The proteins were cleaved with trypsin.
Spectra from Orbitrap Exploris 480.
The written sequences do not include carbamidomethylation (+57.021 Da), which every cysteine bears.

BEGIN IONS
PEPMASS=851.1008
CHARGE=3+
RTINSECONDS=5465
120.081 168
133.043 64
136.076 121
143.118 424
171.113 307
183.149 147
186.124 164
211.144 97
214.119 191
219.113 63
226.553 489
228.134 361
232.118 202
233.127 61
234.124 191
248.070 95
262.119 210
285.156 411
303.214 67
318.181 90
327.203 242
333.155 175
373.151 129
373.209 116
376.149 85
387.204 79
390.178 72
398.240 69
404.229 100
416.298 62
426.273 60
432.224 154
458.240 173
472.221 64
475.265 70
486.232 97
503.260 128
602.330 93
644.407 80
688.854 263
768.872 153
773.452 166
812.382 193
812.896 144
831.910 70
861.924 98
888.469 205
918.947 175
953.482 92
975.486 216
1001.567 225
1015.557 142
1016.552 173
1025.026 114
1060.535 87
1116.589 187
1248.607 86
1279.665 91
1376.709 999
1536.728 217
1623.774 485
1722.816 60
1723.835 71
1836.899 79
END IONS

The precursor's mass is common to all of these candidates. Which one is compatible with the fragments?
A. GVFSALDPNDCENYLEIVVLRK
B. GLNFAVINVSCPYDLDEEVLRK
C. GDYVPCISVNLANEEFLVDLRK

B: GLNFAVINVSCPYDLDEEVLRK. Matching b and y ions: 2 for A, 27 for B and 2 for C.

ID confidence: confident
Annotation: 1376.709 -> y11 | 1623.774 -> y13 | 143.118 -> a2 | 285.156 -> b3 | 228.134 -> internal LN | 171.113 -> b2 | 688.854 -> y11^2 | 327.203 -> internal VIN | 1001.567 -> y8 | 1536.728 -> y12 | 975.486 -> y16^2 | 262.119 -> internal NF | 888.469 -> y7 | 812.382 -> y13^2 | 234.124 -> internal NF-CO | 214.119 -> internal NV | 1116.589 -> y9 | 918.947 -> y15^2 | 333.155 -> internal NFA | 1016.552 -> b10 M+1 | 120.081 -> immonium F | 773.452 -> y6 | 186.124 -> internal NV-CO | 432.224 -> b4 | 768.872 -> y12^2 | 1015.557 -> b10 | 503.260 -> b5 | 136.076 -> immonium Y | 1025.026 -> y17^2 | 404.229 -> a4 | 861.924 -> y14^2 | 486.232 -> b5-NH3 | 248.070 -> internal SC | 602.330 -> b6 | 1279.665 -> y10 | 318.181 -> internal FAV | 1060.535 -> y18^2 | 376.149 -> internal PYD | 644.407 -> y5 | 1836.899 -> y15 | 475.265 -> a5 | 398.240 -> internal AVIN | 303.214 -> y2 | 133.043 -> immonium C(cam) | 219.113 -> internal FA | 416.298 -> y3 | 426.273 -> internal VINV | 1722.816 -> y14